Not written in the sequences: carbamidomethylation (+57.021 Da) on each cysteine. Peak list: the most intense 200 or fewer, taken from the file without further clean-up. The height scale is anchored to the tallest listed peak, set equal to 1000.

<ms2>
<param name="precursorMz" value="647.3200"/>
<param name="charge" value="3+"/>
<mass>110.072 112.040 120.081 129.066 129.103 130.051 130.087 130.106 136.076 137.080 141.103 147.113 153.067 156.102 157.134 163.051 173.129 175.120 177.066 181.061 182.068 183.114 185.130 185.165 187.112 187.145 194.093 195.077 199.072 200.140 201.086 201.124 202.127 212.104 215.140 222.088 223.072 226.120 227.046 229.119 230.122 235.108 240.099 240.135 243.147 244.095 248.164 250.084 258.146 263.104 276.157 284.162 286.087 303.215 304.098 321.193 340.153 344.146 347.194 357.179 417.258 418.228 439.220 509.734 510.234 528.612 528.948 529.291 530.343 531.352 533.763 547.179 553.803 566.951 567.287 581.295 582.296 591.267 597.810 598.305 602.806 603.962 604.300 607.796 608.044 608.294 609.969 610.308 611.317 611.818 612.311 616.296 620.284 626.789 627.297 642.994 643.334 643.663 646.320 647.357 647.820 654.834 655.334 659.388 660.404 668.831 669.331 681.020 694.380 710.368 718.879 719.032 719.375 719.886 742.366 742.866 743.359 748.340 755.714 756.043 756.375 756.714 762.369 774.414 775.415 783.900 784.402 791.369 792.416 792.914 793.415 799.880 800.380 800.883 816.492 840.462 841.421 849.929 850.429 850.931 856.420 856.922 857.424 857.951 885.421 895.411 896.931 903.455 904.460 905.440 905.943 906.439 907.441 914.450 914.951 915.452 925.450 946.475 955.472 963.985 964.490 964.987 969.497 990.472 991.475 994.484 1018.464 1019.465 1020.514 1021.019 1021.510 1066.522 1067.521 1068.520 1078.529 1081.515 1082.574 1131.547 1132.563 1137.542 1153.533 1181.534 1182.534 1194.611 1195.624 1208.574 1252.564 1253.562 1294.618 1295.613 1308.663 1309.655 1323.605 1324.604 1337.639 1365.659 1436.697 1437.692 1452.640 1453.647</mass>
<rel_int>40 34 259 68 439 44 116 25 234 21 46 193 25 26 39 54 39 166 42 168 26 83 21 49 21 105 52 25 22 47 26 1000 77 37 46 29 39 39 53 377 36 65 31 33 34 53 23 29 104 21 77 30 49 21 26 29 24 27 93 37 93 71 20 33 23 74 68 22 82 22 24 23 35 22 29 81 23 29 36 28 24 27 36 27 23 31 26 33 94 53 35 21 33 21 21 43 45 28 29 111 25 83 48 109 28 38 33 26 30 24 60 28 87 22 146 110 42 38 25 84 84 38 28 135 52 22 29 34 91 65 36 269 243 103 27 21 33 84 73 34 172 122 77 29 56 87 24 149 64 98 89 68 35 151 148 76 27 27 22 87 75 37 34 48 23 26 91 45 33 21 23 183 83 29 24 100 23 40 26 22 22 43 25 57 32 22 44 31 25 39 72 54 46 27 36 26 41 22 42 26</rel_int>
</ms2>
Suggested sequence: DLIDFDDRQQIYAAEK
Reliability: 99%
PTMs: none
Calculated mass: 1938.9323 Da
Precursor error: +3.0 ppm
Peak labels:
y1	147.113
y2	276.157
y3	347.194
y4	418.228
y5	581.295
y6	694.380
y9^2	553.803
y10^2	611.317
y11^2	668.831
y12^2	742.366
y13^2	799.880
y14^2	856.420
b2	229.119
b5	604.300
y1-H2O	129.103
y1-NH3	130.087
y2-H2O	258.146
y10-NH3^2	602.806
y13-NH3^2	791.369
b4-H2O	439.220
a2	201.124
int(AE)	201.086
int(YA)	235.108
int(DF)	263.104
imm F	120.081
imm Y	136.076
y1-H2O iso1	130.106
imm Y iso1	137.080
a2 iso1	202.127
b2 iso1	230.122
y5 iso1	582.296
y10^2 iso1	611.818
y11^2 iso1	669.331
y12^2 iso1	742.866
y13^2 iso1	800.380
y13^2 iso2	800.883
y14^2 iso1	856.922
y14^2 iso2	857.424

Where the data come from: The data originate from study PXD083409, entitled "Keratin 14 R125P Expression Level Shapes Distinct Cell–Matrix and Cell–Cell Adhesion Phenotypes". The biological source of the sample is Homo sapiens. The sample: material: integrin adhesion complexes from keratinocytes; time: 72 h culture; extract: DTBP-crosslinked integrin adhesion complex isolation, in-gel trypsin digestion. Digestion was done with trypsin. The mass spectrometer used for acquisition was Q Exactive HF.